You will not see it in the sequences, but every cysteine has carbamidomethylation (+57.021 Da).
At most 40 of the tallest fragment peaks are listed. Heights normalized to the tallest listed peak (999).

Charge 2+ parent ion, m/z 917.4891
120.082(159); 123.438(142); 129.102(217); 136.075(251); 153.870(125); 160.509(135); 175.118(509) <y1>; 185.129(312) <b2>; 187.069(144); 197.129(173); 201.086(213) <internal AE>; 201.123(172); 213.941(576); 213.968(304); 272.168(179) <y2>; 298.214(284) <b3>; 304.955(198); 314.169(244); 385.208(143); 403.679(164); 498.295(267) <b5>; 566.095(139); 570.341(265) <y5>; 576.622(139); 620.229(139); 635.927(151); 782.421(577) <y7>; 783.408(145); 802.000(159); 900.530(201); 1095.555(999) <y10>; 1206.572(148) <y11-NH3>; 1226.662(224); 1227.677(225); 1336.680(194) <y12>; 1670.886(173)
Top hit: ALLAELQPTDPDVAQPR
Match probability: 99%
Runners-up: n/a
Modifications: none | Theoretical neutral mass: 1832.9632 Da | Backbone bonds with an ion: 8 of 16 | Taxon: Mycobacterium tuberculosis

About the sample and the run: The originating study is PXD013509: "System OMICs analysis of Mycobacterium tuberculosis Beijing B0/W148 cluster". The sample derives from Mycobacterium tuberculosis. The sample: material: cells; medium: Middlebrook 7H9 with OADC; extract: whole-cell lysate, in-gel trypsin digest. Enzyme: trypsin. Measured on Q Exactive.